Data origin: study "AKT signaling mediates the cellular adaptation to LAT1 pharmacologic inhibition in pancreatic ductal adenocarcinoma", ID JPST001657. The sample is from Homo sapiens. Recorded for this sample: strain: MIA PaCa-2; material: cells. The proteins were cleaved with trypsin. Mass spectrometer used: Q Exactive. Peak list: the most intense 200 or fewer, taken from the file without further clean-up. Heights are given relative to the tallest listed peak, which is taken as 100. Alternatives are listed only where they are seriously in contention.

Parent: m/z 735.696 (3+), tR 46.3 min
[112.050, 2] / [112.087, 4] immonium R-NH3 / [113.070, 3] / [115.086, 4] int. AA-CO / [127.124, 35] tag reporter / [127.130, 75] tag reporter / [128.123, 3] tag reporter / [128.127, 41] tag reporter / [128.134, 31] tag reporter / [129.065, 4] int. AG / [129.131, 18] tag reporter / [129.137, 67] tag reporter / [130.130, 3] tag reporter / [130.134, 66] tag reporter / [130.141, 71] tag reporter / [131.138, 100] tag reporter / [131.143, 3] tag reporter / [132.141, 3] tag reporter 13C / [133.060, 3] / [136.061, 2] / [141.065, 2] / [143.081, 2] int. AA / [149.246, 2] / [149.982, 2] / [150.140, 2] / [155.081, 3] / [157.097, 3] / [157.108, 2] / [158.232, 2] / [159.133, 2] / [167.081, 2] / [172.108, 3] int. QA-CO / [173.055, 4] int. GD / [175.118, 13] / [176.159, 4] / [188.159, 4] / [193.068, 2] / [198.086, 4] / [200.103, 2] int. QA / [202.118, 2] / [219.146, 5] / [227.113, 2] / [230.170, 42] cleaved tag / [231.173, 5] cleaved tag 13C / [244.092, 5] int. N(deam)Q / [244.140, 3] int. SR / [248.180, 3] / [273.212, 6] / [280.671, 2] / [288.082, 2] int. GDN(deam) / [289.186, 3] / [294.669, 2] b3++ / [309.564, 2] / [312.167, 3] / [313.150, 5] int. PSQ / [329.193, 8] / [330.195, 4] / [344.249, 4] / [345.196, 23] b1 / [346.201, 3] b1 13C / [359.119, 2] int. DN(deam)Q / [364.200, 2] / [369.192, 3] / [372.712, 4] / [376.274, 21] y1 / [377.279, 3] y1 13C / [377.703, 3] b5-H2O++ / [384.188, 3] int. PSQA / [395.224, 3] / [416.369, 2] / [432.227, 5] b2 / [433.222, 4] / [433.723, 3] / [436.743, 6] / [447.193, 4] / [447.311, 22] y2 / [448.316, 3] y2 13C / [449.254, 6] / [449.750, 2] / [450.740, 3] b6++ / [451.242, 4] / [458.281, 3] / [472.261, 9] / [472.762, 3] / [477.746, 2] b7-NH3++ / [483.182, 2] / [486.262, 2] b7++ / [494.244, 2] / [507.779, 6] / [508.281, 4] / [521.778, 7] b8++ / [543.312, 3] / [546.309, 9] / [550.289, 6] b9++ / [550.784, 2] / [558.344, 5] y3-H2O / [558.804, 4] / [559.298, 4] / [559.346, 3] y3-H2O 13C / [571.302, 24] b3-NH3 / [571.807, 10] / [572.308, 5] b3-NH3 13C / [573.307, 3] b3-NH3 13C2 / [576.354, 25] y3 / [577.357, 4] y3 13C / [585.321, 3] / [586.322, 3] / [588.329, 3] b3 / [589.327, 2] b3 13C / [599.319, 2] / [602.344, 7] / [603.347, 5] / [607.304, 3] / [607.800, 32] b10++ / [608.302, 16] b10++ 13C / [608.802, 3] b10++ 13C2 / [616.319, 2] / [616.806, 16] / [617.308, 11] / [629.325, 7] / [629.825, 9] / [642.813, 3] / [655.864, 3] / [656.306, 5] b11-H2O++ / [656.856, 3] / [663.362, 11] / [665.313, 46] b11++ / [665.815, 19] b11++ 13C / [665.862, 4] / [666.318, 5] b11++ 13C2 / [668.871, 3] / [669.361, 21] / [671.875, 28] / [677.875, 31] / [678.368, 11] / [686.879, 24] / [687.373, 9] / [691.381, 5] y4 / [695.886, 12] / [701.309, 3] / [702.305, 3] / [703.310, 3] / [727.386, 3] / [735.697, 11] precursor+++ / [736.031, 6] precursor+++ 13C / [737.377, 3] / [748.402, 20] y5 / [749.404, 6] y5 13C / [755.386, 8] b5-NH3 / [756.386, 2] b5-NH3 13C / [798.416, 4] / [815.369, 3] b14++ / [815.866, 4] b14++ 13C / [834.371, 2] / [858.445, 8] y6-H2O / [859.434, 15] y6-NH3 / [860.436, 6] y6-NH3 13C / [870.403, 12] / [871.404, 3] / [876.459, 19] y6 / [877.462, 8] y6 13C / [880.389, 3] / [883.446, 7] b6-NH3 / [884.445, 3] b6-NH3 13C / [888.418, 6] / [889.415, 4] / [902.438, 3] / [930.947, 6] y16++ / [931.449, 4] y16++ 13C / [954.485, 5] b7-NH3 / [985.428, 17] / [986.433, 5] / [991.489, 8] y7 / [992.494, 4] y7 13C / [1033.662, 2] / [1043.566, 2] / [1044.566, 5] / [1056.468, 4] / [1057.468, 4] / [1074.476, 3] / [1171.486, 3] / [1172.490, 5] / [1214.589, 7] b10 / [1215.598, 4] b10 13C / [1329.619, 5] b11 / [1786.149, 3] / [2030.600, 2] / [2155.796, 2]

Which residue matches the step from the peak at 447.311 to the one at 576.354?
Gap: 129.043 | Match: glutamate (E) | Residue mass: 129.043

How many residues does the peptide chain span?
Length: 17 residues.

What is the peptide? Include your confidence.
{"(tmt)-DSRPSQAAGDN(deam)QGDEAK(tmt)": "99%"}

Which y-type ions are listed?
y1, y2, y3, y4, y5, y6, y7 and y16.